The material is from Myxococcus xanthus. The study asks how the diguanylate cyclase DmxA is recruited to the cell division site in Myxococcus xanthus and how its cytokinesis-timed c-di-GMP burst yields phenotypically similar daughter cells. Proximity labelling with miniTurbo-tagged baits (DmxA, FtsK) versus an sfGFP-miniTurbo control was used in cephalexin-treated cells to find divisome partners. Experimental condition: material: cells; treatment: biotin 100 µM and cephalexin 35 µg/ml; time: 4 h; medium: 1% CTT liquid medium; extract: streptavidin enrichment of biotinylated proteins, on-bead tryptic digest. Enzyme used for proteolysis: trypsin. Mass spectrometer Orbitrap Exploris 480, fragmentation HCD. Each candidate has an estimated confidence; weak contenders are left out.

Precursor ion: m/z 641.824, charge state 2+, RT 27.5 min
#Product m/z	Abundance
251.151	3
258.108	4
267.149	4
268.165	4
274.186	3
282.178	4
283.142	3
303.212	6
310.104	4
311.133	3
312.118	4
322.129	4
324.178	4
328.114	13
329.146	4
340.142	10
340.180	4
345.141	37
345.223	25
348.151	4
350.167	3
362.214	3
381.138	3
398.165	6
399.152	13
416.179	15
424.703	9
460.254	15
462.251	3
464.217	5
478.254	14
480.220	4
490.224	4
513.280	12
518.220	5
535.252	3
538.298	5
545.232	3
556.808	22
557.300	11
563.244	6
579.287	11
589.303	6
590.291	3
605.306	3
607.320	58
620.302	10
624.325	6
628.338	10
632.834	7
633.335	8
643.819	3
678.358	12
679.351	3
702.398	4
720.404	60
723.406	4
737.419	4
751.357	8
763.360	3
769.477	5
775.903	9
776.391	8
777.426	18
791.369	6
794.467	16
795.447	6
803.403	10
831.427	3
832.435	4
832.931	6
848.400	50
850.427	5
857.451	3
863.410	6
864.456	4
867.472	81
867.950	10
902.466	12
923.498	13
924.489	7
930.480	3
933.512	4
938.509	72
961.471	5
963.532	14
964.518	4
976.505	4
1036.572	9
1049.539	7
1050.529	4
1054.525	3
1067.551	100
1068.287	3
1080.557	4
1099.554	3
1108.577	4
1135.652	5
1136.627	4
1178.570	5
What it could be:
1. SQEAFIFDAVR [0.99]
PTMs: none
Chemical formula: C58H87N15O18
Bonds covered: 8 of 10
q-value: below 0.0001
Ions assigned:
int(QE)	258.108
y2	274.186
int(QEA-H2O)	311.133
b3-NH3	328.114
int(QEA)	329.146
b3	345.141
y3	345.223
b4-H2O	398.165
b4-NH3	399.152
b4	416.179
y4	460.254
a5	535.252
b5-H2O	545.232
b5	563.244
y5-H2O	589.303
y5-NH3	590.291
y5	607.320
y6-H2O	702.398
y6	720.404
y7	867.472
y8	938.509
y9-H2O	1049.539
y9-NH3	1050.529
y9	1067.551
y10-NH3	1178.570